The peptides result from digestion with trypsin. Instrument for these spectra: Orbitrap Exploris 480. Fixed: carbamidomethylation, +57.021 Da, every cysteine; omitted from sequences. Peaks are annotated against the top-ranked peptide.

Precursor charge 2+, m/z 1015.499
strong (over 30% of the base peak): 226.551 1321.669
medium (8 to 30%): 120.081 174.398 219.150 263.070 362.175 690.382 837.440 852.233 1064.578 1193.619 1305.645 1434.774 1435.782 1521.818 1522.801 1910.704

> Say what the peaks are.
690.382: y6; 837.440: y7 +F; 1064.578: y9 +NI; 1193.619: y10 +E; 1321.669: y11 +Q; 1434.774: y12 +L; 1521.818: y13 +S; 362.175: b3 +FVD; 219.150: a2; 263.070: internal-DM(+15.99); 120.081: imm F; 1435.782: y12 isotope

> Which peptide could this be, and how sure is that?
FVDM(+15.99)SLQENIFSSVIER
Match probability: 99%

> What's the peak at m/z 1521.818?
The peak at m/z 1521.818 is y13: the last 13 residues (SLQENIFSSVIER), charge 1+.

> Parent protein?
TATA-binding protein interacting (TIP20) domain-containing protein (FOMPIDRAFT_1061571, S8FI96, Fomitopsis schrenkii), residues 849 to 865.

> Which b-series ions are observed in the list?
b3.